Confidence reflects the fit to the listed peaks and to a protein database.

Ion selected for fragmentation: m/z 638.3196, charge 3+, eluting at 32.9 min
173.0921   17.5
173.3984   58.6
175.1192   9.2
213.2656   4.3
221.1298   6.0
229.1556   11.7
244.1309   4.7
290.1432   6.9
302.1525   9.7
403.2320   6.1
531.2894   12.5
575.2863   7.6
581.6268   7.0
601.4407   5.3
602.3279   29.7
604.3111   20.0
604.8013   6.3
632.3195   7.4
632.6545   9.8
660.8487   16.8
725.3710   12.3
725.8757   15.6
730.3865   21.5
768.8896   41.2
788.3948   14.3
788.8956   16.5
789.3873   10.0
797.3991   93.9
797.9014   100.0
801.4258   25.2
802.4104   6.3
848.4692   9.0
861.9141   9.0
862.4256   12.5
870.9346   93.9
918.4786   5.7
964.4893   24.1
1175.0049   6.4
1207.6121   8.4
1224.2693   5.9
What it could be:
1. ATFGSELDKYAQAQLDR (confident, 99%)
PTMs: none
Monoisotopic mass: 1911.9327 Da
Precursor mass error: +2.3 ppm
Bonds covered: 14 of 16
Source protein: ATP synthase subunit alpha (atpA, A0A0D8FX63)
Protein's organism: Ferrimicrobium acidiphilum
Observed mass: 1911.937 Da
Marked peaks: 173.0921 [b2]; 175.1192 [y1]; 244.1309 [int DK]; 290.1432 [y2]; 302.1525 [b3-H2O]; 403.2320 [y3]; 531.2894 [y4]; 602.3279 [y5]; 604.3111 [y10++]; 632.3195 [prec-H2O+++]; 632.6545 [prec-H2O+++ iso1]; 660.8487 [y11++]; 725.3710 [y12++]; 725.8757 [y12++ iso1]; 730.3865 [y6]; 768.8896 [y13++]; 788.3948 [y14-H2O++]; 788.8956 [y14-NH3++]; 797.3991 [y14++]; 797.9014 [y14++ iso1]; 801.4258 [y7]; 862.4256 [y15-NH3++]; 870.9346 [y15++]; 964.4893 [y8]; 1207.6121 [y10]

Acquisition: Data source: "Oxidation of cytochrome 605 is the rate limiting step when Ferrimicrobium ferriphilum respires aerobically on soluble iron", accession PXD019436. The biological material was derived from Ferrimicrobium acidiphilum DSM 19497. The sample: run type: fraction series; strain: DSM 19497; material: cells; fraction: basic reverse phase fraction 09. Proteins were subjected to digestion with trypsin. Note that the data were acquired on Orbitrap Fusion with HCD fragmentation.